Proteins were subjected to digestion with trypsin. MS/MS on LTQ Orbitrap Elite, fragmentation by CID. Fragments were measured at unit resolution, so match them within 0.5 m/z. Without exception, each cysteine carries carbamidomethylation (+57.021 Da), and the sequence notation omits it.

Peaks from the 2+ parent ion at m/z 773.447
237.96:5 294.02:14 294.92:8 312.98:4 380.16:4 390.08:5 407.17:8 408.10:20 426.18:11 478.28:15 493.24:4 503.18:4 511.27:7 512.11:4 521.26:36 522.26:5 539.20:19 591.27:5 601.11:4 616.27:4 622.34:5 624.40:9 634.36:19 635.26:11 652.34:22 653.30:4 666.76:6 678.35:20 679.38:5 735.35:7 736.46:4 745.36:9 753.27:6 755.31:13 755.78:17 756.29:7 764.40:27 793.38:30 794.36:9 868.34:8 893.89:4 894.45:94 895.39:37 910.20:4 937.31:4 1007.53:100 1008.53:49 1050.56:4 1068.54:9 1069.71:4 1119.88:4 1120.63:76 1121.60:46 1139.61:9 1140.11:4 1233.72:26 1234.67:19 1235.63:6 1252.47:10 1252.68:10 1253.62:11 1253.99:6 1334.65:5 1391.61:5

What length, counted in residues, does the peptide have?
The peptide is 15 residues long.

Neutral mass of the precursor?
It is 1544.879 Da, since (m/z − 1.00728) × 2 gives that value.

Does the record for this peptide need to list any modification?
No reportable modification.

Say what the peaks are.
294.02 y2 +FK, 407.17 y3 +I, 478.28 y4 +A, 591.27 y5 +L, 678.35 y6 +S, 793.38 y7 +D, 894.45 y8 +T, 1007.53 y9 +I, 1120.63 y10 +L, 1233.72 y11 +L, 1334.65 y12 +T, 1391.61 y13 +G, 745.36 y14^2 +P, 312.98 b4, 426.18 b5 +L, 539.20 b6 +L, 652.34 b7 +I, 753.27 b8 +T, 868.34 b9 +D, 1068.54 b11 +SL, 1139.61 b12 +A, 1252.68 b13 +I, 408.10 b5-H2O, 521.26 b6-H2O, 634.36 b7-H2O, 735.35 b8-H2O, 1050.56 b11-H2O, 511.27 a6, 624.40 a7, 764.40 prec-H2O^2, 653.30 b7+i, 679.38 y6+i, 736.46 b8-H2O+i, 794.36 y7+i, 895.39 y8+i, 1008.53 y9+i, 1069.71 b11+i, 1121.60 y10+i

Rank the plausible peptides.
#1 GPGTLLITDSLAIFK (prob. 99%)